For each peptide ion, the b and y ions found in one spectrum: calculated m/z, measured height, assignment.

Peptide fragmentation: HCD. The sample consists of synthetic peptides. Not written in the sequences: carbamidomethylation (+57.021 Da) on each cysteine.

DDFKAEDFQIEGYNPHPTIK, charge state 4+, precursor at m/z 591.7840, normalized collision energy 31
147.1128 332 y1+
231.0612 263 b2+
346.7081 88 y6++
423.5593 87 y11+++
458.2973 645 y4+
513.7720 526 y9++
548.7327 96 b9++
577.2617 130 b5+
578.2933 768 y10++
595.3562 147 y5+
634.8353 460 y11++
692.4090 784 y6+
706.3043 155 b6+
806.4519 285 y7+
821.3312 999 b7+
968.3996 245 b8+
1026.5367 250 y9+
1096.4581 272 b9+

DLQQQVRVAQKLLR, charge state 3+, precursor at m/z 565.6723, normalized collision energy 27
175.1190 22 y1+
229.1183 203 b2+
265.1947 8 y4++
288.2030 13 y2+
329.2239 7 y5++
357.1768 86 b3+
364.7425 13 y6++
401.2871 35 y3+
414.2767 7 y7++
434.7354 50 b7++
485.2354 27 b4+
492.3273 171 y8++
519.7881 19 b9++
529.3820 51 y4+
541.8615 183 y9++
605.8907 271 y10++
613.2940 33 b5+
657.4406 65 y5+
669.9200 887 y11++
704.4070 13 b12++
712.3624 16 b6+
728.4777 39 y6+
733.9493 999 y12++
760.9490 6 b13++
827.5461 15 y7+
868.4636 11 b7+
1038.5691 9 b9+
1166.6277 5 b10+

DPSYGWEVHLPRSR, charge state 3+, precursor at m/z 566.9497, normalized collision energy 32
175.1190 31 y1+
213.0870 118 b2+
258.1561 10 y4++
262.1510 7 y2+
300.1190 152 b3+
314.6981 9 y5++
383.2275 39 y6++
432.7617 108 y7++
463.1823 7 b4+
497.2831 125 y8++
515.3049 72 y4+
520.2038 21 b5+
590.3227 190 y9++
618.8334 999 y10++
628.3889 19 y5+
700.3651 612 y11++
706.2831 8 b6+
743.8811 759 y12++
765.4478 24 y6+
792.4075 32 y13++

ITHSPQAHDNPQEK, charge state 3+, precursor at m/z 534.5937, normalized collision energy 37
147.1128 654 y1+
434.2014 545 y7++
501.2667 999 y4+
582.2756 845 y10++
615.3097 491 y5+
625.7916 790 y11++
730.3366 924 y6+
867.3955 518 y7+
938.4326 691 y8+
1163.5439 529 y10+

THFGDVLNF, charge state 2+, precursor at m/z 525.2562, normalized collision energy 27
166.0863 999 y1+
239.1139 77 b2+
280.1292 281 y2+
385.6952 28 b7++
386.1823 39 b3+
443.2037 58 b4+
558.2307 127 b5+
657.2991 744 b6+
770.3832 452 b7+
884.4261 292 b8+

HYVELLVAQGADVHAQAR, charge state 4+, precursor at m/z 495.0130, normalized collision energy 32
175.1190 125 y1+
246.1561 47 y2+
291.6590 262 y5++
301.1295 194 b2+
321.6659 24 b5++
341.1932 192 y6++
374.2146 121 y3+
378.2080 48 b6++
398.7067 102 y7++
400.1979 90 b3+
434.2252 102 y8++
445.2518 419 y4+
462.7359 714 y9++
526.7653 199 y10++
529.2405 371 b4+
562.2838 615 y11++
582.3107 526 y5+
611.8180 173 y12++
642.3246 999 b5+
681.3791 199 y6+
755.4086 883 b6+
796.4060 211 y7+
854.4771 110 b7+
867.4431 78 y8+
924.4646 494 y9+
1052.5232 21 y10+

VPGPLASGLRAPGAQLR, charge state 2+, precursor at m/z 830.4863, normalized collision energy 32
175.1190 886 y1+
197.1284 167 b2+
254.1499 69 b3+
288.2030 66 y2+
464.2867 51 b5+
519.8120 48 y10++
535.3239 101 b6+
544.3202 46 y5+
598.8466 100 y12++
641.3729 443 y6+
686.8884 138 b15++
703.9150 250 y14++
712.4100 403 y7+
732.4257 492 y15++
743.4304 162 b16++
780.9521 999 y16++
948.5625 156 b10+
1019.5997 94 b11+
1038.6167 67 y10+
1196.6858 50 y12+
1485.8536 244 b16+

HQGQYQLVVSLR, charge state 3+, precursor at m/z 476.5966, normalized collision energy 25
175.1190 36 y1+
226.1060 12 b4++
237.6554 44 y4++
266.1248 19 b2+
287.1896 56 y5++
288.2030 39 y2+
307.6377 118 b5++
323.1462 11 b3+
343.7316 11 y6++
371.6670 300 b6++
375.2350 283 y3+
428.2090 191 b7++
451.2048 481 b4+
474.3035 999 y4+
477.7432 40 b8++
573.3719 721 y5+
614.2681 249 b5+
686.4559 581 y6+
742.3267 485 b6+
814.5145 42 y7+
855.4108 356 b7+
954.4792 45 b8+

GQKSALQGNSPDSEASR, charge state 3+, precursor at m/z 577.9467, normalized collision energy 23
186.0873 75 b2+
293.1714 34 b6++
357.2007 170 b7++
381.1748 699 y7++
424.6909 261 y8++
442.7329 112 b9++
472.2514 90 b5+
481.7123 61 y9++
486.2489 623 b10++
510.2231 127 y10++
549.2627 133 y5+
574.2523 205 y11++
585.3355 199 b6+
630.7944 56 y12++
664.2897 121 y6+
713.3940 133 b7+
761.3424 999 y7+
773.8764 147 y15++
848.3745 182 y8+
884.4584 122 b9+
971.4905 190 b10+
1019.4388 145 y10+

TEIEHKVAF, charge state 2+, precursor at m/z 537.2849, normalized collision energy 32
166.0863 542 y1+
231.0975 999 b2+
237.1234 346 y2+
301.1765 57 y5++
344.1816 103 b3+
419.2269 92 b7++
422.2398 325 y7++
454.7455 136 b8++
464.2867 155 y4+
486.7611 80 y8++
601.3456 378 y5+
610.2831 86 b5+
730.3882 277 y6+
738.3781 172 b6+
837.4465 258 b7+
843.4723 383 y7+
908.4836 77 b8+

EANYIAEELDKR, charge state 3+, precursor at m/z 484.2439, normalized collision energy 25
152.1106 7 y2++
175.1190 10 y1+
201.0870 41 b2+
266.1661 7 y4++
303.2139 94 y2+
315.1299 12 b3+
330.6874 35 y5++
395.2087 93 y6++
418.2408 17 y3+
430.7273 999 y7++
487.2693 646 y8++
531.3250 23 y4+
568.8010 242 y9++
591.2773 3 b5+
625.8224 202 y10++
660.3675 50 y5+
661.3409 42 y11++
789.4101 34 y6+
860.4472 57 y7+
973.5313 13 y8+

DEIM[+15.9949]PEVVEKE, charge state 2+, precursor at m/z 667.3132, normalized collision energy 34
148.0604 41 y1+
245.0768 999 b2+
276.1554 273 y2+
358.1609 496 b3+
405.1980 165 y3+
415.2187 62 y7++
488.7364 78 y8++
504.2664 168 y4+
505.1963 108 b4+
545.2784 21 y9++
603.3348 110 y5+
731.2916 11 b6+
732.3774 39 y6+
829.4302 754 y7+
976.4656 131 y8+
1089.5497 23 y9+

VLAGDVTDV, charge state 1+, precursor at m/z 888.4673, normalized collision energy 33
118.0863 28 y1+
213.1598 999 b2+
233.1132 122 y2+
284.1969 230 b3+
334.1609 195 y3+
341.2183 69 b4+
433.2293 26 y4+
456.2453 803 b5+
548.2562 7 y5+
555.3137 114 b6+
605.2777 11 y6+
656.3614 33 b7+
676.3148 17 y7+
771.3883 47 b8+
789.3989 15 y8+